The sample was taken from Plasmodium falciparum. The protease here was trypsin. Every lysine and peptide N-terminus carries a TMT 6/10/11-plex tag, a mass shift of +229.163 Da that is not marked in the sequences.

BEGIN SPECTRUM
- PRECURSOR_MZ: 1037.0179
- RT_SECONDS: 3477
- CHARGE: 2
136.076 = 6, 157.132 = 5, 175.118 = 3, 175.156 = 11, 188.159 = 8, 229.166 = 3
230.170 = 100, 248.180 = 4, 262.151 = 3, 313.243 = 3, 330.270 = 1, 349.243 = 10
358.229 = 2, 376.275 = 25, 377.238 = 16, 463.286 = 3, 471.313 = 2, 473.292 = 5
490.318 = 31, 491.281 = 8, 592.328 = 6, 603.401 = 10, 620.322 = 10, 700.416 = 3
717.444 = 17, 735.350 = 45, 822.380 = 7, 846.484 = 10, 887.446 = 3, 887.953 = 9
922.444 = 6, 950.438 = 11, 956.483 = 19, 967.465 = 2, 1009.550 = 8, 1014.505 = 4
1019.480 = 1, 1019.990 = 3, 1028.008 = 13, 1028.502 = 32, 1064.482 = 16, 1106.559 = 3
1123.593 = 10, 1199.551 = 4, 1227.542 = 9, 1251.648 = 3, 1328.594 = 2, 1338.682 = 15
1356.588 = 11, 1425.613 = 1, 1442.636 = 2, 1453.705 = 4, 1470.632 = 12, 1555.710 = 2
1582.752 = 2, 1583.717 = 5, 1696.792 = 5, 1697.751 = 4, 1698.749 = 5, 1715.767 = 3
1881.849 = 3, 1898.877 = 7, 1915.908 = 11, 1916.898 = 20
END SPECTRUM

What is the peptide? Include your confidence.
FNEDSQNYENINK, very strong

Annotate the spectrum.
376.275: y1
490.318: y2
603.401: y3
717.444: y4
846.484: y5
1009.550: y6
1123.593: y7
1251.648: y8
1338.682: y9
1453.705: y10
1582.752: y11
1696.792: y12
377.238: b1
491.281: b2
620.322: b3
735.350: b4
822.380: b5
950.438: b6
1064.482: b7
1227.542: b8
1356.588: b9
1470.632: b10
1583.717: b11
1697.751: b12
473.292: y2-NH3
700.416: y4-NH3
1106.559: y7-NH3
349.243: a1
463.286: a2
592.328: a3
922.444: a6
1199.551: a8
1328.594: a9
1442.636: a10
1555.710: a11
1028.008: prec-H2O++
1028.502: prec-NH3++
136.076: immonium Y
230.170: tag ion
1698.749: b12 iso1

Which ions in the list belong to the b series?
b1, b2, b3, b4, b5, b6, b7, b8, b9, b10, b11 and b12.

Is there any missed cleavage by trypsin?
No missed sites.